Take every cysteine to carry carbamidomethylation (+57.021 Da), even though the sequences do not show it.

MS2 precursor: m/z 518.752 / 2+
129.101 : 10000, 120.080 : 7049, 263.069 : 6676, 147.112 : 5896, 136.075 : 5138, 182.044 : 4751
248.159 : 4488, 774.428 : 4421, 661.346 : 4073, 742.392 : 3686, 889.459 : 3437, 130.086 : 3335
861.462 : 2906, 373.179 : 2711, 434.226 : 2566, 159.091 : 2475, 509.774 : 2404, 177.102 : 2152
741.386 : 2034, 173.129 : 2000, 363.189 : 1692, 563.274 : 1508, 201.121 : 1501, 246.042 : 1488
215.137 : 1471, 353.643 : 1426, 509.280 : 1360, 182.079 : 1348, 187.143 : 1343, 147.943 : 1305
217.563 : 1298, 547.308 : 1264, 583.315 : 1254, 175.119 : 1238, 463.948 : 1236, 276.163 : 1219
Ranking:
* DM[Oxidation]INIADTK [very high]
Modifications: oxidation on M2 | Chemical formula: C42H73N11O17S | Monoisotopic mass: 1035.4907 Da | Bond coverage: 7 of 8 | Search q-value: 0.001 | Observed mass: 1035.489 Da | Residues the ladder does not order: D1-M2
Peaks accounted for:
y(1)-H2O	129.101
y(1)-NH3	130.086
y(1)	147.112
y(2)	248.159
b(2)	263.069
y(3)	363.189
y(4)	434.226
y(5)	547.308
y(6)	661.346
y(7)	774.428

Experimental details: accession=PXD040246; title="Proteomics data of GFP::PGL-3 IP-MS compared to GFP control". Organism(s): Caenorhabditis elegans. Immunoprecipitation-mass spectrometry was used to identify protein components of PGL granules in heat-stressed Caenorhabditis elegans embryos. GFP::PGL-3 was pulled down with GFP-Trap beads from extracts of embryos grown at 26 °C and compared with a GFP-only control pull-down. Conditions of this sample: material: embryos; treatment: heat stress (26 °C); extract: GFP-Trap immunoprecipitation. Digestion was done with trypsin. Measured on Orbitrap Exploris 480 (HCD).